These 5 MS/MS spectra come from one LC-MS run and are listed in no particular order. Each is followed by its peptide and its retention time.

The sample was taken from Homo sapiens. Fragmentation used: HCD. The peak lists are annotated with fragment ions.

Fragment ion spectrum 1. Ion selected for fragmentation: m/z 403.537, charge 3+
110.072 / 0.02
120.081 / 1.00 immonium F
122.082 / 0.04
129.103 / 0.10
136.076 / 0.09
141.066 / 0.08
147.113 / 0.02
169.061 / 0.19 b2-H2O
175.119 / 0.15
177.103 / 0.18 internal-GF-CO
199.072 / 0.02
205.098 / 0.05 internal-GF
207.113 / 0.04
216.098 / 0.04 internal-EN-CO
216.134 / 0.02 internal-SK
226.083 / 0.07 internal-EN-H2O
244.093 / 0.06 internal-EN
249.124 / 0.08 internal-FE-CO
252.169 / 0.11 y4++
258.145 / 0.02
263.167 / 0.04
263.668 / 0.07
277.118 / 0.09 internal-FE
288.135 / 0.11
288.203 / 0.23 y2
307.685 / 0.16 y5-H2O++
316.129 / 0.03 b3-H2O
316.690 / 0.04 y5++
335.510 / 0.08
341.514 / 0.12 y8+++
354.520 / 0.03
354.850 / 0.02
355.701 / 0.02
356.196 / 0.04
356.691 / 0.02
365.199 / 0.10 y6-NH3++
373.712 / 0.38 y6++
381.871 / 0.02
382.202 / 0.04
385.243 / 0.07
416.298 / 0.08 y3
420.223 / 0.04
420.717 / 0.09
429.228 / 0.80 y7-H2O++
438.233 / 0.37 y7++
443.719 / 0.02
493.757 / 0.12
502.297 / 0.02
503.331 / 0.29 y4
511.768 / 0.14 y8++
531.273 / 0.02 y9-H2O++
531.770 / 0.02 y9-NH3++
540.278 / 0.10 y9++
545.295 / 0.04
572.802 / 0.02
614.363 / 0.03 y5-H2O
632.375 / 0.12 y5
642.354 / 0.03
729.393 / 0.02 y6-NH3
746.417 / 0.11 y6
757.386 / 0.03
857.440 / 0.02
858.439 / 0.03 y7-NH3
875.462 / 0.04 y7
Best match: EGFENESKRL - confident, 99%
RT (min): 34.0

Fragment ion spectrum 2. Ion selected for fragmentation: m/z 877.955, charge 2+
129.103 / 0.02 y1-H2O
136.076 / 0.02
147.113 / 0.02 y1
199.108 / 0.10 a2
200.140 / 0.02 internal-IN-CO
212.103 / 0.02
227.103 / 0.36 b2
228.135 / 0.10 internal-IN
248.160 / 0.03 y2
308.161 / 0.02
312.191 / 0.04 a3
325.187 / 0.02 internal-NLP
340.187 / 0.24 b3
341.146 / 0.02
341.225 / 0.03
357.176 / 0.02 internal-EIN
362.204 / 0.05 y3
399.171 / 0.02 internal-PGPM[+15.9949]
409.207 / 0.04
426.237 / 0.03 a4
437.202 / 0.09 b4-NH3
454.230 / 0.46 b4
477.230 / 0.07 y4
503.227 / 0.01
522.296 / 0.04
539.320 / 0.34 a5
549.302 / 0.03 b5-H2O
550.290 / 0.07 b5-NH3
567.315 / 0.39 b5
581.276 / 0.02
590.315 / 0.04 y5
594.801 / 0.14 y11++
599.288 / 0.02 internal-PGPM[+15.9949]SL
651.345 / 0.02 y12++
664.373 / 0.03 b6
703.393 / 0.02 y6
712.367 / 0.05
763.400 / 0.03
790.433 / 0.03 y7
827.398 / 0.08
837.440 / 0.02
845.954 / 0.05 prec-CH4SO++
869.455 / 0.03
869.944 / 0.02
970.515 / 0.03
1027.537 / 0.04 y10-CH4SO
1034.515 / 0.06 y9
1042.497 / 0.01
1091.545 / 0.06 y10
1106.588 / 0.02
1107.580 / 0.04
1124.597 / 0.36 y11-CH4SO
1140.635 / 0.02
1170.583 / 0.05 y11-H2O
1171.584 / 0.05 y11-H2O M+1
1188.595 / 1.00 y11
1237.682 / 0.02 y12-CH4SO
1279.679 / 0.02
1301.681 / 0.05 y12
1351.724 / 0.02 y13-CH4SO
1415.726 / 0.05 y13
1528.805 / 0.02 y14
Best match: PEINLPGPM[+15.9949]SLIDNTK - confident, 99%
RT (min): 51.2

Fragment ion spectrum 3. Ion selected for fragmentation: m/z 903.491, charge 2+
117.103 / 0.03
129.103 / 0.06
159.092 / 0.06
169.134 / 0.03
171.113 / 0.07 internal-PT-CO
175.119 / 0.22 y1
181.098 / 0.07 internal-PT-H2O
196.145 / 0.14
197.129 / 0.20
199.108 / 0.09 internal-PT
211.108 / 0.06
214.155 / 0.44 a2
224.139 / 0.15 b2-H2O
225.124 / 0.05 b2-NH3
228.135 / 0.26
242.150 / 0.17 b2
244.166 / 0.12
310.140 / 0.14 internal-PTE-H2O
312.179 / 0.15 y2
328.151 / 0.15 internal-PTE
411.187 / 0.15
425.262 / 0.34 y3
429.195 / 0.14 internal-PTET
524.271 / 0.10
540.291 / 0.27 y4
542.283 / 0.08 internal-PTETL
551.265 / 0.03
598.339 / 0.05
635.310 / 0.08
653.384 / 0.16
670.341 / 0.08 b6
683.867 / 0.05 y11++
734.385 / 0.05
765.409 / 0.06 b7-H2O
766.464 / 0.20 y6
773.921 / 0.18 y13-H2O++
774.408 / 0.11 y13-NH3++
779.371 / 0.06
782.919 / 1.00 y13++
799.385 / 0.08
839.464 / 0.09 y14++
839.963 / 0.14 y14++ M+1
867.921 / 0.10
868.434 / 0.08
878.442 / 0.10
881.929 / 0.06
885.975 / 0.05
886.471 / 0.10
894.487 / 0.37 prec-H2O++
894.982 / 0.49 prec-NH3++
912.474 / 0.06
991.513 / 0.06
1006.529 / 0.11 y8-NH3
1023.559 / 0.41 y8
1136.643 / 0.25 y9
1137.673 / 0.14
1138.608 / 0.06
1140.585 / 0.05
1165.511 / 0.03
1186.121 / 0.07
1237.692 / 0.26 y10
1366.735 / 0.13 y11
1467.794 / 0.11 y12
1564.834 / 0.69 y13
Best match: QLPTETLQELLDLHR - confident, 99%
RT (min): 60.9

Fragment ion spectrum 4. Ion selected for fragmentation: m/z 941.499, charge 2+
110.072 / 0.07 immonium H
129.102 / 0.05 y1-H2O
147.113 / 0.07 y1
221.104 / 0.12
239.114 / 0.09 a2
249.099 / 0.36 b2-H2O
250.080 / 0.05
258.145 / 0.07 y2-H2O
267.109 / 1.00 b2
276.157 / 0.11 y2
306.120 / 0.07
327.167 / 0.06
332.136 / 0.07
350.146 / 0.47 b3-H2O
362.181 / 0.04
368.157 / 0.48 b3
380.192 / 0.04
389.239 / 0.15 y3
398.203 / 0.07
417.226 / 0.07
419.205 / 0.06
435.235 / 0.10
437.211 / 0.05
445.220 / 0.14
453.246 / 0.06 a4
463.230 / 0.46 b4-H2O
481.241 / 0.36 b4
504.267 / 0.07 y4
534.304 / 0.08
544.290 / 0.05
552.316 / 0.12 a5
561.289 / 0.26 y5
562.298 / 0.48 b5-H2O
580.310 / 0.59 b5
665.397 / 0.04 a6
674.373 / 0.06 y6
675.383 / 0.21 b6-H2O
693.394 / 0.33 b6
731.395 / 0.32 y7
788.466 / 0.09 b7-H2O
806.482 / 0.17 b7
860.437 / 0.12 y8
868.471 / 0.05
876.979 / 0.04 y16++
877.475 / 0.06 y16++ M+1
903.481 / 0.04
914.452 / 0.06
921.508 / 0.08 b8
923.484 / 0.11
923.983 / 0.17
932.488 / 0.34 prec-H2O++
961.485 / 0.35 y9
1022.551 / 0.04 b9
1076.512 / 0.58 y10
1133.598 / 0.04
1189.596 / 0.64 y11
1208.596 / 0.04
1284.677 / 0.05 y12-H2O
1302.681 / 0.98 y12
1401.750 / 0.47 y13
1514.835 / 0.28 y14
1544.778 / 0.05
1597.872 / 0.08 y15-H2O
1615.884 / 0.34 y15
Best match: EHTLVLLDTEGLGDIEK - confident, 99%
RT (min): 52.2

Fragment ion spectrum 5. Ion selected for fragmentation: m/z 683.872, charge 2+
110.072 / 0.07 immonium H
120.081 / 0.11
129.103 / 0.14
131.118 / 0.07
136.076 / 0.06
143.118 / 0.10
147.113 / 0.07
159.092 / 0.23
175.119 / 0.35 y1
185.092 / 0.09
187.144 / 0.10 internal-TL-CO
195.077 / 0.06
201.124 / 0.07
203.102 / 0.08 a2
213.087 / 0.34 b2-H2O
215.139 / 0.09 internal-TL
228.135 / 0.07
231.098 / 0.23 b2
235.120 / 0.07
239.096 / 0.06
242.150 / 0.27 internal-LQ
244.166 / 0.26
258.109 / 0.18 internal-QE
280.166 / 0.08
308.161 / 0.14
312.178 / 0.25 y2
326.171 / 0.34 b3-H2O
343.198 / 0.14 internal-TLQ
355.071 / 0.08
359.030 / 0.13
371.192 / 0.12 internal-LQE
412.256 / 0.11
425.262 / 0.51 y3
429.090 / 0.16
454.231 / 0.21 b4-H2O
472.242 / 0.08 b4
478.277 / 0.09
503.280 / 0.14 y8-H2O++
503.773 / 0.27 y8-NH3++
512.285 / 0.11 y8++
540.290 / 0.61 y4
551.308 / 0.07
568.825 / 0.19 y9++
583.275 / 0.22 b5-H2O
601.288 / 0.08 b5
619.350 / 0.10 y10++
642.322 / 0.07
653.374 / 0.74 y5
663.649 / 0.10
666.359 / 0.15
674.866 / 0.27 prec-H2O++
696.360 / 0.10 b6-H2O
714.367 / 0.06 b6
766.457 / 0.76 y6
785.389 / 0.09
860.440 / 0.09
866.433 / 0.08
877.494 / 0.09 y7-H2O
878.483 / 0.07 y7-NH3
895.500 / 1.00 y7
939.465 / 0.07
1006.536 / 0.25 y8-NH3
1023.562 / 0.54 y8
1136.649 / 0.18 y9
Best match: ETLQELLDLHR - confident, 99%
RT (min): 57.4